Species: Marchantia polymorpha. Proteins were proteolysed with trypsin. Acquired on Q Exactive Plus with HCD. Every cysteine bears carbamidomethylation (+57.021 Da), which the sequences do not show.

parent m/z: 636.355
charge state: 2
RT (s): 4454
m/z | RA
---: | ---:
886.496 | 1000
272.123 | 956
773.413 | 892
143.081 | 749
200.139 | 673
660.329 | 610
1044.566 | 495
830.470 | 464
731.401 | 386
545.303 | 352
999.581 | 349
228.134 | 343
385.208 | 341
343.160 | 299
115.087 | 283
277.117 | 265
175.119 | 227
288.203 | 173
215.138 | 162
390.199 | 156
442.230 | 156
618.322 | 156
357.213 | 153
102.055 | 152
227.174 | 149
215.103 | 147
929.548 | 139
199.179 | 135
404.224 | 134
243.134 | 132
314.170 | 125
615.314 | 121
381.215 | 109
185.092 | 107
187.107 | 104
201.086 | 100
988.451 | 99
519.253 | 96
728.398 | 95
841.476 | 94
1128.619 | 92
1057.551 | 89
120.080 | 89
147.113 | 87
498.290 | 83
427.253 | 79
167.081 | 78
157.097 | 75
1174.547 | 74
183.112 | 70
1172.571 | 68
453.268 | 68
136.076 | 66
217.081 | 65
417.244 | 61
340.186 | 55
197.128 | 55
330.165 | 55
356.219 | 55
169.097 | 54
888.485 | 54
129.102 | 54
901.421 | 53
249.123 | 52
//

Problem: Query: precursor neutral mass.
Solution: Neutral mass: 1270.695 Da; formula: (m/z − 1.00728) × 2.

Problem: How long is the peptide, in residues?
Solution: The peptide has 12 residues.

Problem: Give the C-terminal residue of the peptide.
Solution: R = arginine.

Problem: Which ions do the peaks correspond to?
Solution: 175.119 y1; 404.224 y4; 519.253 y5; 618.322 y6; 731.401 y7; 830.470 y8; 929.548 y9; 1044.566 y10; 228.134 b2; 343.160 b3; 442.230 b4; 200.139 a2; 314.170 internal-DVV; 427.253 internal-IDVV

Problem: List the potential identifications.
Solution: NIDVVIVDTAGR - strong, 90%
Likely co-fragmented peptide: AAEILLDQEIR, charge 2, m/z 635.85; its peaks: 143.081 b2; 272.123 b3; 288.203 y2; 385.208 b4; 417.244 y3; 498.290 b5; 545.303 y4; 660.329 y5; 773.413 y6; 886.496 y7; 999.581 y8; 1128.619 y9